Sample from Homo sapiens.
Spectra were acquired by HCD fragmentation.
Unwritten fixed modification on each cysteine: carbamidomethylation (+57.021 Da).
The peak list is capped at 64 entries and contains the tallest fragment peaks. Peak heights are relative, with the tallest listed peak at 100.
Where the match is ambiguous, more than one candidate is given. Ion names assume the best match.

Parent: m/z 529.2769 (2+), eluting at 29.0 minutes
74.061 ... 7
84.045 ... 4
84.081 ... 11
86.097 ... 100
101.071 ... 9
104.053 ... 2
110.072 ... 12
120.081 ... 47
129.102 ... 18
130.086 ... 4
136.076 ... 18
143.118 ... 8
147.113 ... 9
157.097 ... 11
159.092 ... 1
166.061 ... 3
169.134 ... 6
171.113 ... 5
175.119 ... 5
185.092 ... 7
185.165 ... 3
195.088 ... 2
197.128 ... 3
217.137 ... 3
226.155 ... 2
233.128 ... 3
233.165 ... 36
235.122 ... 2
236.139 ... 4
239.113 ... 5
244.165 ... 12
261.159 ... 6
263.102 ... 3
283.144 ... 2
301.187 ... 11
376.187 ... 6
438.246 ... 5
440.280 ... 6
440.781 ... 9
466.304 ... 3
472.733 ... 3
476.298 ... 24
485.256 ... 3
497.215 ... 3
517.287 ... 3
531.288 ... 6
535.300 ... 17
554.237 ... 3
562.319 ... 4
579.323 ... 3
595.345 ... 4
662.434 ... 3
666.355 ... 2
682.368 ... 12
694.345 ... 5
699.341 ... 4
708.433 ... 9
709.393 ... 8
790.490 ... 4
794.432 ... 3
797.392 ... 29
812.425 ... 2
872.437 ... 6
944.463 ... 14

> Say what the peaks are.
147.11: y(1) +K, 244.17: y(2) +P, 301.19: y(3) +G, 438.25: y(4) +H, 535.30: y(5) +P, 682.37: y(6) +F, 797.39: y(7) +D, 944.46: y(8) +F, 472.73: y(8)++, 261.16: b(2) +LF, 376.19: b(3) +D, 129.10: y(1)-H2O, 130.09: y(1)-NH3, 226.16: y(2)-H2O, 233.17: a(2), 195.09: internal-HG, 263.10: internal-FD, 497.22: internal-DFPH, 84.08: K-NH3 immonium, 86.10: L/I immonium, 110.07: H immonium, 120.08: F immonium

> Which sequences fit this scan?
LFDFPHGPK
Assignment confidence: 99%

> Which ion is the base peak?
m/z 86.097 corresponds to L/I immonium, i.e. the immonium ion of leucine or isoleucine.

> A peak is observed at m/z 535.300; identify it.
m/z 535.300 corresponds to y(5), i.e. the last 5 residues (PHGPK), charge 1+.

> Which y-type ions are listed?
y1, y2, y3, y4, y5, y6, y7 and y8.

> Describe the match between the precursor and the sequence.
Theory gives m/z 529.2769; the error is then 0.0 ppm.